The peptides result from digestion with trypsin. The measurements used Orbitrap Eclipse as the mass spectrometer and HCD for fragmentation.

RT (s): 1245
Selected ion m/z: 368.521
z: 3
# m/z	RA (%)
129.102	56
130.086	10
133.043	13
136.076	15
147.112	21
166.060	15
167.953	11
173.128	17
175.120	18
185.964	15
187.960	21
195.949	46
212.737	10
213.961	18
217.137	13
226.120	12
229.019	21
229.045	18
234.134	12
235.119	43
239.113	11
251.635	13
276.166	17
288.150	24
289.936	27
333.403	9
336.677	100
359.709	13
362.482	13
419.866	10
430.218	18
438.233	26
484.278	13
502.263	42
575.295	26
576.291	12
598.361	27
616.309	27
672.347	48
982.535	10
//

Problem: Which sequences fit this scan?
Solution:
1) MLDKNPETR (confidence 98%)

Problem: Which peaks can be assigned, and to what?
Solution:
mz,ion
175.120,y1
217.137,a2
251.635,y4++
276.166,y2
430.218,y7++
502.263,y4
616.309,y5

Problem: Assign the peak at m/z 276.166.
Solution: What appears at m/z 276.166 is y2, namely the last 2 residues (TR), charge 1+.

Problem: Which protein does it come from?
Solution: Calcium/calmodulin-dependent protein kinase kinase 1 (CAMKK1, Q8N5S9), residues 389 to 397.

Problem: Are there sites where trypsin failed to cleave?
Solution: Missed after K4; count 1.

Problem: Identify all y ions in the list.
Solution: y1, y2, y4, y5 and y7.